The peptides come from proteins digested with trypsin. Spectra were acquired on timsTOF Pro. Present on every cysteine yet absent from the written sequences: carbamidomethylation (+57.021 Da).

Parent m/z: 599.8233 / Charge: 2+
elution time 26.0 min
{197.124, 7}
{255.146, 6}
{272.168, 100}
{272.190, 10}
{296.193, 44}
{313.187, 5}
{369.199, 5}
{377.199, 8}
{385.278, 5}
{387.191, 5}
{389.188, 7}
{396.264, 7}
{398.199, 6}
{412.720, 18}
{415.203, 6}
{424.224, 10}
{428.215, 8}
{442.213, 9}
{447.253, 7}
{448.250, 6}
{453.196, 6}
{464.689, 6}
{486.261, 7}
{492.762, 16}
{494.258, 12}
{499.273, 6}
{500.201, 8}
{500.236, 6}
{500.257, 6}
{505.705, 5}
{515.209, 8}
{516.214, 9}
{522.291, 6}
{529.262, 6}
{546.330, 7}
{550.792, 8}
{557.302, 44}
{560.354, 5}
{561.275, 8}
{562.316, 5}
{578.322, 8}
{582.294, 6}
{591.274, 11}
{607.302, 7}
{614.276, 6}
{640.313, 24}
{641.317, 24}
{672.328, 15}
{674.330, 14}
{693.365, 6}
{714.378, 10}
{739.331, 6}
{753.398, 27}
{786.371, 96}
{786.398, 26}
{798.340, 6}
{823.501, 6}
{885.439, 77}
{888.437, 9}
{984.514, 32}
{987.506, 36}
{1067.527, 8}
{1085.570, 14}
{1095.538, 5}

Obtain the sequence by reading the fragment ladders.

The precursor has m/z 599.8233 and charge 2+, which gives a neutral mass of 1197.632 Da.

The y series goes from the C-terminus, and its starting value is water plus a proton (19.018):
y2 272.168: +253.150 = a gap consistent with P + R
y3 387.191: +115.023 = D
y4 486.261: +99.070 = V
y5 557.302: +71.041 = A
y6 672.328: +115.026 = D
y7 786.371: +114.043 = N
y8 885.439: +99.068 = V
y9 984.514: +99.075 = V
y10 1085.570: +101.056 = T
What is left from the last y ion to MH+: 113.07 = L/I

Reading, N- to C-terminus: LTVVNDAVD<gap 253.150> (unresolved stretches are given as masses). Read L as L or I.

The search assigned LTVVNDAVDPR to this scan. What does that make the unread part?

253.150: PR, 253.154 by calculation
Its calculated mass is 1197.635 Da, and the precursor gives 1197.632.

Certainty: confident, 99%
Fragment annotation: y2 = 272.168 | y3 = 387.191 | y4 = 486.261 | y5 = 557.302 | y6 = 672.328 | y7 = 786.371 | y8 = 885.439 | y9 = 984.514 | y9^2 = 492.762 | y10 = 1085.570 | y2-NH3 = 255.146 | y10-H2O = 1067.527 | b3-H2O = 296.193 | internal VVN = 313.187 | internal VVND = 428.215